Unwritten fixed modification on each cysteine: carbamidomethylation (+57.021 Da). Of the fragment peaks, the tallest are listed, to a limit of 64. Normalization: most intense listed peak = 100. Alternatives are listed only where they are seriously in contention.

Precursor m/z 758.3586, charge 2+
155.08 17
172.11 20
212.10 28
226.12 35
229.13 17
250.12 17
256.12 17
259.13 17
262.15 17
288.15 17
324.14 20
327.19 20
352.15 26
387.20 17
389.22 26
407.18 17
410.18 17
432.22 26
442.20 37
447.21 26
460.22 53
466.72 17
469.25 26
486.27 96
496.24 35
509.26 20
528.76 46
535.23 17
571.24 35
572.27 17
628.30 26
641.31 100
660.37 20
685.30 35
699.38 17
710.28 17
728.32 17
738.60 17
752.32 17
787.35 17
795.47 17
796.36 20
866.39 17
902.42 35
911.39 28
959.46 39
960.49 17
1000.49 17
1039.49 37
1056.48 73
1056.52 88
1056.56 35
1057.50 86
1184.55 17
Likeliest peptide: FSPGAPGGSGSQPNQK, probability 0.90
Modified residues: none; Formula: C64H98N20O23; Precursor error: -5.8 ppm; Bond coverage: 7 of 15; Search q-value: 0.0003; From protein: Zyxin (ZYX, Q15942); Species: Homo sapiens; Neutral mass: 1514.703 Da; Residues whose order the peaks leave open: F1-S2, G4-A5, G7-S11, N14-K16
Fragment assignments: internal PGA = 226.12 | y3 = 389.22 | a5 = 432.22 | b5-H2O = 442.20 | b5 = 460.22 | y4 = 486.27 | y11++ = 528.76 | y14++ = 641.31 | b11 = 902.42 | y10 = 959.46 | y11-NH3 = 1039.49 | y11 = 1056.52 | y13 = 1184.55

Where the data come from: The biological material was derived from Homo sapiens. Sample details: strain: induced pluripotent stem cell line 606A1, passage 46; material: cell lysate. Digestion enzyme: trypsin. The measurements were made on TripleTOF 5600.